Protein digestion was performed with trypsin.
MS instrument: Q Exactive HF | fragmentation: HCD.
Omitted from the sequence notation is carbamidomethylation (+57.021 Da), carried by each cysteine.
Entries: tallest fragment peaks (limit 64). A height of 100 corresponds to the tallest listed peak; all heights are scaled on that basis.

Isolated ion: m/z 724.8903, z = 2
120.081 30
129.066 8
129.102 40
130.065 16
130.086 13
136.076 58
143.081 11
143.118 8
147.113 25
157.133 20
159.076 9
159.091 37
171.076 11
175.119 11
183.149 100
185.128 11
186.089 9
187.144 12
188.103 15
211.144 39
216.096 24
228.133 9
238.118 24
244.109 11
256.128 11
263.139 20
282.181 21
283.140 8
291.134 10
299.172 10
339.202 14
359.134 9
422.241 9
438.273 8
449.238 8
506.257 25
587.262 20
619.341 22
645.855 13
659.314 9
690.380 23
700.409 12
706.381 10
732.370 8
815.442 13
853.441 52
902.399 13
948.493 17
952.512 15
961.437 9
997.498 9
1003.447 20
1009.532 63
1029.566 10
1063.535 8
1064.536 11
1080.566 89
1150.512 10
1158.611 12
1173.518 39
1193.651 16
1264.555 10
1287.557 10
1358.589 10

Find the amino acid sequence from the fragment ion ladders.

The precursor ion (m/z 724.8903, charge 2+) has a neutral mass of 1447.766 Da.

y series, read from the C-terminus, beginning at water plus a proton (19.018):
y1 147.113: +128.095 = K
y ion 449.238: +302.125 = a gap of unknown composition
y ion 506.257: +57.019 = G
y ion 619.341: +113.084 = L/I
y ion 690.380: +71.039 = A
y ion 853.441: +163.061 = Y
y ion 952.512: +99.071 = V
y ion 1009.532: +57.020 = G
y ion 1080.566: +71.034 = A
y ion 1193.651: +113.085 = L/I
Remainder from the last y ion to MH+: 255.12 = a gap of unknown composition

Reading from the N-terminal end, the b series starts at a proton (1.007):
b2 159.076: +158.069 = possibly A + S, or G + T (order not shown)
b3 256.128: +97.052 = P

Putting the steps together: <gap 158.069>PLAGVYALG<gap 302.125>K. This is not a full sequence. Each L may be isoleucine.

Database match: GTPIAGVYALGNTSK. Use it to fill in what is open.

Gap 158.069 -> GT (158.069)
Gap 302.125 -> NTS (302.123)
Its calculated mass is 1447.767 Da, and the precursor gives 1447.766.

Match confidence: 0.99
Annotated peaks: 147.113 is y1, 449.238 is y4, 506.257 is y5, 619.341 is y6, 690.380 is y7, 853.441 is y8, 952.512 is y9, 1009.532 is y10, 1080.566 is y11, 1193.651 is y12, 645.855 is y13++, 159.076 is b2, 256.128 is b3, 129.102 is y1-H2O, 130.086 is y1-NH3, 1063.535 is y11-NH3, 238.118 is b3-H2O, 422.241 is b5-H2O, 228.133 is a3, 282.181 is PIA internal, 339.202 is PIAG internal, 438.273 is PIAGV internal, 136.076 is Imm-Y